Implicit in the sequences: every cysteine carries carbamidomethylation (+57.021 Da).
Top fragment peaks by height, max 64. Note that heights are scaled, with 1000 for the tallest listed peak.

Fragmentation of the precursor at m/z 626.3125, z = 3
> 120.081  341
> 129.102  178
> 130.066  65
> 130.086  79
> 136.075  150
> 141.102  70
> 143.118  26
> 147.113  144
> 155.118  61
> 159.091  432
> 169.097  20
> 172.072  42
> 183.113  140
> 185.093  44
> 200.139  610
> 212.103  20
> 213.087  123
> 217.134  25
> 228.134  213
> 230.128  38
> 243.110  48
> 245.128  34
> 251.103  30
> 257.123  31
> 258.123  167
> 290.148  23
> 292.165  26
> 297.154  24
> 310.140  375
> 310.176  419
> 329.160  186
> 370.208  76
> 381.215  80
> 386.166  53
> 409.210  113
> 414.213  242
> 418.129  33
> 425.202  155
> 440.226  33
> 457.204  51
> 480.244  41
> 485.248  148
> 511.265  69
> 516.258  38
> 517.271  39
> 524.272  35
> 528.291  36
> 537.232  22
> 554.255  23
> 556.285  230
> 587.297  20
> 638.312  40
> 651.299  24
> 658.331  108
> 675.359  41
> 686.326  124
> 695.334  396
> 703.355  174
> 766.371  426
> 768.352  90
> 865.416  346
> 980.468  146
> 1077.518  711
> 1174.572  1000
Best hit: NLWAAFPPDVAGNVDYK, confident
Modifications: none; Monoisotopic mass: 1875.9155 Da; Mass error: +0.1 ppm; Share of listed intensity explained: 84%; Bond coverage: 14 of 16; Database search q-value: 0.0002; Residues the ladder does not order: N1-L2, D9-V10
Fragment annotation:
147.113 y1
310.176 y2
425.202 y3
524.272 y4
638.312 y5
695.334 y6
766.371 y7
980.468 y9
1077.518 y10
1174.572 y11
228.134 b2
414.213 b3
485.248 b4
556.285 b5
703.355 b6
129.102 y1-18
130.086 y1-17
292.165 y2-18
686.326 b6-17
200.139 a2
528.291 a5
675.359 a6
172.072 GN internal
185.093 PD-28 internal
213.087 PD internal
217.134 FP-28 internal
230.128 WA-28 internal
243.110 AGN internal
245.128 FP internal
258.123 WA internal
290.148 AAF internal
310.140 PPD internal
329.160 WAA internal
386.166 GNVD internal
409.210 PPDV internal
457.204 FPPD internal
480.244 PPDVA internal
554.255 PDVAGN internal
120.081 Imm-F
136.075 Imm-Y
159.091 Imm-W

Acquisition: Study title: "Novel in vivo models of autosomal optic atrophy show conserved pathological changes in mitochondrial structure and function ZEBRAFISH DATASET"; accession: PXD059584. The sample analysed here came from Danio rerio. Sample conditions: material: larval heads. Cleavage enzyme: trypsin. The mass spectrometer used for acquisition was Q Exactive. Multiply charged fragments may be listed at their singly charged m/z, since the data were charge-deconvoluted.